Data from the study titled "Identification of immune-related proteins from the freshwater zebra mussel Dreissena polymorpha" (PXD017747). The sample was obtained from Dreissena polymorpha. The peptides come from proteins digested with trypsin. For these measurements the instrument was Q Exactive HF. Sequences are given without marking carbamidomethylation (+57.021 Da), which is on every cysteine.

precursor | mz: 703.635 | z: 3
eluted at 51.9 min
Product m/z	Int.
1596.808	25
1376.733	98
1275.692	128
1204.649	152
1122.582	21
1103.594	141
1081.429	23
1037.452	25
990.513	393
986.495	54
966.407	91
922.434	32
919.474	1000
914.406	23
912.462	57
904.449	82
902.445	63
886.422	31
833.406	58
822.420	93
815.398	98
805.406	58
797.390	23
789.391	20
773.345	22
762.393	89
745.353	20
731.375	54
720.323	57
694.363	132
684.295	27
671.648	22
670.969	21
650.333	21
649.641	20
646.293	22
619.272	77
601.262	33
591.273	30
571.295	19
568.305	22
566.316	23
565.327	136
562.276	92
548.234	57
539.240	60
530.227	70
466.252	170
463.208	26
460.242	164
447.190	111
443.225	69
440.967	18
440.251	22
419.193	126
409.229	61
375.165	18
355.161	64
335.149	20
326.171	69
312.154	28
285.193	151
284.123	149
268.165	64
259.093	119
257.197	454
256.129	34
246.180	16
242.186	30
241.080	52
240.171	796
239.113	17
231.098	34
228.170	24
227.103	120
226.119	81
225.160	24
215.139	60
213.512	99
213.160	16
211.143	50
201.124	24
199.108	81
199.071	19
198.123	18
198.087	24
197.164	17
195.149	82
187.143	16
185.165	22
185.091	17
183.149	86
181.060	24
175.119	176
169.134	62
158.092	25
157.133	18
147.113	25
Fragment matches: 175.119 [y1], 335.149 [y2], 463.208 [y3], 562.276 [y4], 762.393 [y6], 922.434 [y7], 1037.452 [y8], 259.093 [b2], 568.305 [b5], 158.092 [y1-NH3], 241.080 [b2-H2O], 231.098 [a2]
Peptide: EEIPVDNAGM[Oxidation]DCSIVQCR
Assignment confidence: highly likely
Competing matches: none close
PTMs: oxidation on M10 | Formula: C83H137N25O33S3 | Bond coverage: 9 of 17 | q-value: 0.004 | Protein match: Uncharacterized protein (DPMN_108189, A0A9D4QKP6) | Position in protein: 832-849 | Organism: Dreissena polymorpha | Observed mass: 2107.883 Da | Order not fixed by the main ion series: I3-V5, D6-M10, S13-I14